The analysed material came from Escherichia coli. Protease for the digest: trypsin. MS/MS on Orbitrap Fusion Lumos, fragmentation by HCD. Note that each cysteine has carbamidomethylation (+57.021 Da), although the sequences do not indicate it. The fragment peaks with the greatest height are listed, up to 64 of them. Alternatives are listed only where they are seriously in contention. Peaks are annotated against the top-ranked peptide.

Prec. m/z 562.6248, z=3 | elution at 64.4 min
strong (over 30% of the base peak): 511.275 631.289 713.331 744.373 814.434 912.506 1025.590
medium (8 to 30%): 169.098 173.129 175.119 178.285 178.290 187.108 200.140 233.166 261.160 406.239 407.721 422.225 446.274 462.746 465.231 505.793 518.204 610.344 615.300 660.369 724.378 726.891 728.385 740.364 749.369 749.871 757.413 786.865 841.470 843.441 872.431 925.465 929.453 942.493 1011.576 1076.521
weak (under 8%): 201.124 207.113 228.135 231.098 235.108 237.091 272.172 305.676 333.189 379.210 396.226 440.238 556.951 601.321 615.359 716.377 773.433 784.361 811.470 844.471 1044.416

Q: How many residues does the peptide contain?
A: Length: 14 residues.

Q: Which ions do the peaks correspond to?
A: 814.43 = y7, 631.29 = b5, 744.37 = b6, 511.28 = y4, 610.34 = y5, 929.45 = b8, 942.49 = y8, 518.20 = b4, 757.41 = y6, 615.30 = b11-NH3++, 422.23 = y3-H2O, 407.72 = y7++, 872.43 = b7, 1076.52 = b9, 925.47 = y8-NH3, 465.23 = b8++, 175.12 = y1, 305.68 = y5++, 440.24 = y3, 556.95 = precursor-NH3+++, 716.38 = a6, 379.21 = y6++

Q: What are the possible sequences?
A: RMDDLLQGFVAQHR
Match confidence: 99%